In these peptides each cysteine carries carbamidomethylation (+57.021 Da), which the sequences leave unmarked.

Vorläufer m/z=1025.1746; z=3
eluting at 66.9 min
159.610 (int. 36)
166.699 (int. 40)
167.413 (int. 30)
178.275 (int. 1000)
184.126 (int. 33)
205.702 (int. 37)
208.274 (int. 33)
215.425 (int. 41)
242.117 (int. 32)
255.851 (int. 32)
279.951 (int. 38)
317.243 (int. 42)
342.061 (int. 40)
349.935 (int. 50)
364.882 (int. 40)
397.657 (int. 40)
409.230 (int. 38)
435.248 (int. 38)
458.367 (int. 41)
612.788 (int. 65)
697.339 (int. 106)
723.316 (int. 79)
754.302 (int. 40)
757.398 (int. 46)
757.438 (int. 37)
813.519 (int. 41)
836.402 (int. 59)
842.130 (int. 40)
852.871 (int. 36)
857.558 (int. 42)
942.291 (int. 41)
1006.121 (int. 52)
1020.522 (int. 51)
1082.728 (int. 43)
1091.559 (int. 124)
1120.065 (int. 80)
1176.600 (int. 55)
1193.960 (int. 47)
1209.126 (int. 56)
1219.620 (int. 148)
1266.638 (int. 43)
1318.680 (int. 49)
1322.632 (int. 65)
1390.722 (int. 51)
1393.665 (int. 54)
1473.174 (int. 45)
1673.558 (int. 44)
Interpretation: EPNRSINPDEAVAYGAAVQAAILTGDESSK
Conf.: highly likely, 90%
Alternatives: none
Modified residues: none
Formula: C130H209N37O49
Monoisotopic mass: 3072.5000 Da
Precursor error: +0.6 ppm
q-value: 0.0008
Stretches of unproven order: E1-V12, Y14-A17, A21-I22, T24-K30
Peak labels:
b13(2+) 697.339
y7 723.316
y8 836.402
y10 1020.522
y11 1091.559
y12 1219.620
y13 1318.680
b12 1322.632
b13 1393.665

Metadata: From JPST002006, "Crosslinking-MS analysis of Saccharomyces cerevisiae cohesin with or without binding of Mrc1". The sample was prepared from Saccharomyces cerevisiae. Purified proteins crosslinked with sulfo-SDA (UV 365 nm), acetone precipitated, reduced, alkylated, digested with LysC and trypsin, desalted on C18 StageTips, and fractionated by peptide size exclusion chromatography to enrich crosslinks; Orbitrap Fusion Lumos. Sample conditions: material: purified proteins (cohesin, Tof1-Csm3, Chl1); treatment: with Mrc1; extract: size exclusion chromatography crosslink enrichment; fraction: SEC fraction 7. Digested with trypsin. The peptides were measured on Orbitrap Fusion Lumos.